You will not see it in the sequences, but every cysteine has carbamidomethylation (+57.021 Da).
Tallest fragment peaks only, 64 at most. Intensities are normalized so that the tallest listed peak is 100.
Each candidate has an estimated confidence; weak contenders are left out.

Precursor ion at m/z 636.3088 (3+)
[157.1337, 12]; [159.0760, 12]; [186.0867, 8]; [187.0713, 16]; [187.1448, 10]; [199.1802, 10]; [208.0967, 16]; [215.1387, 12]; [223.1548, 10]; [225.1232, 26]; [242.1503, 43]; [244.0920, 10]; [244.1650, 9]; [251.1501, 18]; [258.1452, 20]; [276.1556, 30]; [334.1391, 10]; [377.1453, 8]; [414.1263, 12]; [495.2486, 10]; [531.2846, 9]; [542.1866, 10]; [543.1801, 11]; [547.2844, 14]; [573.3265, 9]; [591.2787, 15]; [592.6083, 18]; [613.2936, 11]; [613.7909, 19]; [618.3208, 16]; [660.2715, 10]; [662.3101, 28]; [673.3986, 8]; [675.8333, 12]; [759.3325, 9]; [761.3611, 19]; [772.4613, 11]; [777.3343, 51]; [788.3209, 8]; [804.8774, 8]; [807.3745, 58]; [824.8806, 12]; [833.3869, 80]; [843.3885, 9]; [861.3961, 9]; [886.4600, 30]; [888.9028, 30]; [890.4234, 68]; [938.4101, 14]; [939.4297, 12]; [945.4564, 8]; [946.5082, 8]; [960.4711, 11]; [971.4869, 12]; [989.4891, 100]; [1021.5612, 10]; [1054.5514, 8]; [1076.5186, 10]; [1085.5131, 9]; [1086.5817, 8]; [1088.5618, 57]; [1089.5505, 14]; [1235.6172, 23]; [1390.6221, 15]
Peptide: LQGSGNDFVVIDDRDEK
Estimated confidence: 99%
Mods: none
Precursor error: -1.2 ppm
Matched intensity: 61%
Bonds covered: 12 of 16
Protein match: Diaminopimelate epimerase (dapF, O67693)
Position in protein: 6-22
Organism: Aquifex aeolicus
Precursor neutral mass: 1905.905 Da
Residues whose order the peaks leave open: L1-Q2, G5-N6, R14-D15, E16-K17
Peak identities:
[157.1337, 12] none; [159.0760, 12] none; [186.0867, 8] internal QG; [187.0713, 16] none; [187.1448, 10] none; [199.1802, 10] none; [208.0967, 16] none; [215.1387, 12] none; [223.1548, 10] none; [225.1232, 26] b2-NH3; [242.1503, 43] b2; [244.0920, 10] none; [244.1650, 9] none; [251.1501, 18] none; [258.1452, 20] y2-H2O; [276.1556, 30] y2; [334.1391, 10] none; [377.1453, 8] internal NDF; [414.1263, 12] none; [495.2486, 10] y8++; [531.2846, 9] none; [542.1866, 10] none; [543.1801, 11] none; [547.2844, 14] y4; [573.3265, 9] none; [591.2787, 15] none; [592.6083, 18] none; [613.2936, 11] none; [613.7909, 19] none; [618.3208, 16] y10++; [660.2715, 10] none; [662.3101, 28] y5; [673.3986, 8] none; [675.8333, 12] y11++; [759.3325, 9] y6-H2O; [761.3611, 19] y13++; [772.4613, 11] none; [777.3343, 51] y6; [788.3209, 8] none; [804.8774, 8] y14++; [807.3745, 58] b15-H2O++; [824.8806, 12] y15-NH3++; [833.3869, 80] y15++; [843.3885, 9] none; [861.3961, 9] none; [886.4600, 30] none; [888.9028, 30] y16-NH3++; [890.4234, 68] y7; [938.4101, 14] none; [939.4297, 12] none; [945.4564, 8] none; [946.5082, 8] none; [960.4711, 11] none; [971.4869, 12] y8-H2O; [989.4891, 100] y8; [1021.5612, 10] none; [1054.5514, 8] none; [1076.5186, 10] none; [1085.5131, 9] none; [1086.5817, 8] none; [1088.5618, 57] y9; [1089.5505, 14] none; [1235.6172, 23] y10; [1390.6221, 15] none

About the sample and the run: Origin (species): Aquifex aeolicus. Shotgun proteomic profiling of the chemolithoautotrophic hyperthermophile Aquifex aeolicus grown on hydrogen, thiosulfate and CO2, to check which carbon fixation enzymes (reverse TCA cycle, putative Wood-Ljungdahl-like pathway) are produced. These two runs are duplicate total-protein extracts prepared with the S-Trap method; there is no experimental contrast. Sample conditions: strain: VF5; material: cells; medium: SME mineral medium with thiosulfate under H2/CO2; time: late exponential phase; extract: total protein extract (5% SDS), S-Trap digestion. The peptides result from digestion with trypsin. Measured on Q Exactive (HCD).